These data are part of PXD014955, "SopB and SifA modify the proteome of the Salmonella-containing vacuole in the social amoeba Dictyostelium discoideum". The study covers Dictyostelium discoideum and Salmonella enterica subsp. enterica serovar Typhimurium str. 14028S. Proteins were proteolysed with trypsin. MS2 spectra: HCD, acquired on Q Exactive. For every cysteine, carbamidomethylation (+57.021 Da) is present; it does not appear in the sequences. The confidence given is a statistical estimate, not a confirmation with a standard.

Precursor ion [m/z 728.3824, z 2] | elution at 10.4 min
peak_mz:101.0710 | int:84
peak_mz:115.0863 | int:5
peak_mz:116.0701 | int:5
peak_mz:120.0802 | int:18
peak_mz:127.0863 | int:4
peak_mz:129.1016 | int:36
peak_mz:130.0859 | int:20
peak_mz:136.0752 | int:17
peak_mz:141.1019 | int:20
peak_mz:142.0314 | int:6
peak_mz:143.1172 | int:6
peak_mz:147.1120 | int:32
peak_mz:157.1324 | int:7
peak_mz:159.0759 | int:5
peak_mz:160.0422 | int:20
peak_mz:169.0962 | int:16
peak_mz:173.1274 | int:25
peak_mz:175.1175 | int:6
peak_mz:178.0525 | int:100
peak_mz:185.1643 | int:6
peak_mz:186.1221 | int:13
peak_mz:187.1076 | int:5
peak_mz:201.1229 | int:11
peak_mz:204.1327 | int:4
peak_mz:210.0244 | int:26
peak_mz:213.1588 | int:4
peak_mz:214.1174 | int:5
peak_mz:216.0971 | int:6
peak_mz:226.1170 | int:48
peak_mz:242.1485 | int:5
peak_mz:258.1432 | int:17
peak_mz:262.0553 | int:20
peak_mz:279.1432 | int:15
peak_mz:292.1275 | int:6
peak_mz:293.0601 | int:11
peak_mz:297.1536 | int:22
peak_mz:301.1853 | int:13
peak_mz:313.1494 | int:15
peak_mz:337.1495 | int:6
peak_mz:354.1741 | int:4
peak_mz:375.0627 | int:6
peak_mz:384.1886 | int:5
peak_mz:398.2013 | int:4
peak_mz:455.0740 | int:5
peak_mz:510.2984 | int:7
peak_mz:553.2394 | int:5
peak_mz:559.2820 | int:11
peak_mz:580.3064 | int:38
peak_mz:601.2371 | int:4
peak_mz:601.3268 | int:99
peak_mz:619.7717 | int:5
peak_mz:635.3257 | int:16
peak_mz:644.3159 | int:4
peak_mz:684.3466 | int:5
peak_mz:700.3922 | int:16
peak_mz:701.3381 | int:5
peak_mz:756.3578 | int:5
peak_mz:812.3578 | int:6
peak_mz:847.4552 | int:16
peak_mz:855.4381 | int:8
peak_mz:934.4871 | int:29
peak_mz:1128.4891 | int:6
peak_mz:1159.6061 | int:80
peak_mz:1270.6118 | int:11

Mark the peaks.
| m/z | ion |
|---|---|
| 101.0710 | imm Q |
| 120.0802 | imm F |
| 129.1016 | y_1-H2O |
| 130.0859 | y_1-NH3 |
| 141.1019 | a_2 |
| 147.1120 | y_1 |
| 169.0962 | b_2 |
| 201.1229 | y_2-NH3 |
| 216.0971 | internal QS |
| 226.1170 | internal PQ |
| 279.1432 | b_3-H2O |
| 297.1536 | b_3 |
| 313.1494 | internal PQS |
| 354.1741 | internal QPQ |
| 384.1886 | internal PSQA |
| 559.2820 | internal PQSFV |
| 580.3064 | y_11++ |
| 601.3268 | y_6 |
| 635.3257 | y_12-H2O++ |
| 684.3466 | y_13-NH3++ |
| 700.3922 | y_7 |
| 756.3578 | b_7 |
| 847.4552 | y_8 |
| 855.4381 | b_8 |
| 934.4871 | y_9 |
| 1159.6061 | y_11 |

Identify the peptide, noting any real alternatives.
1. APQPQSFVPSQAAK (confidence 0.99)

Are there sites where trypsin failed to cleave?
Zero missed sites.

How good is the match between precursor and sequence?
Using the theoretical m/z of 728.3832, one obtains an error of -1.1 ppm.

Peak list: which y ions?
y1, y6, y7, y8, y9 and y11.

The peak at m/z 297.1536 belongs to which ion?
The signal at m/z 297.1536 is annotated b_3: the first 3 residues (APQ), charge 1+.